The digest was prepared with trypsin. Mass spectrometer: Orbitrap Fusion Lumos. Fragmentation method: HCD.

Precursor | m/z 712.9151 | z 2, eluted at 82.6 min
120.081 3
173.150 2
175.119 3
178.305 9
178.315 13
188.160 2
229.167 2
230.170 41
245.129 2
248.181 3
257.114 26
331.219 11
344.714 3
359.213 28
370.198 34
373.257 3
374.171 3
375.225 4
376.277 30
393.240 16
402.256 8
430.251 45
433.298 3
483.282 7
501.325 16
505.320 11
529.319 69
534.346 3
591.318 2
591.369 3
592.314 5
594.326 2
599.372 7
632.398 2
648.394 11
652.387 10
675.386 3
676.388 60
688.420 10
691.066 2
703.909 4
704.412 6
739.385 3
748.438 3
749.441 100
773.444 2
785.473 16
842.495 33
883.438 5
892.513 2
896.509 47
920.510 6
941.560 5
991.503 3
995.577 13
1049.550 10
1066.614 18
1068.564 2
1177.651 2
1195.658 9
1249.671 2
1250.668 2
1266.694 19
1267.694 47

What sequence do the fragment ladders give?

Taking the precursor at m/z 712.9151 with its charge of 2+, we get a neutral mass of 1423.816 Da.

y ions in order from the C-terminus, measured from water plus a proton (19.018):
y1 376.277: +357.259 = K(+229.16)
y2 505.320: +129.043 = E
y3 652.387: +147.067 = F
y4 749.441: +97.054 = P
y5 896.509: +147.068 = F
y6 995.577: +99.068 = V
y7 1066.614: +71.037 = A
MH+ - last y ion: 358.21 = E with the terminal +229.16

b series (read from the N-terminus; start 1.007, a proton):
b1 359.213: +358.206 = E with the terminal +229.16
b2 430.251: +71.038 = A
b3 529.319: +99.068 = V
b4 676.388: +147.069 = F
b5 773.444: +97.056 = P
b6 920.510: +147.066 = F
b7 1049.550: +129.040 = E
From the final b ion to the full peptide (MH+, water subtracted): 357.26 = K(+229.16)

Peptide: [TMT6plex]-EAVFPFEK[TMT6plex] | calculated mass: 1423.812 Da.

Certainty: very high, 99%
Peak annotations: 120.081 is Imm-F, 230.170 is intact tag, 245.129 is internal-FP, 331.219 is a1, 359.213 is b1, 374.171 is internal-PFE, 375.225 is y4++, 376.277 is y1, 402.256 is a2, 430.251 is b2, 501.325 is a3, 505.320 is y2, 529.319 is b3, 648.394 is a4, 652.387 is y3, 676.388 is b4, 703.909 is parent-H2O++, 704.412 is parent-H2O++ iso1, 749.441 is y4, 773.444 is b5, 892.513 is a6, 896.509 is y5, 920.510 is b6, 995.577 is y6, 1049.550 is b7, 1066.614 is y7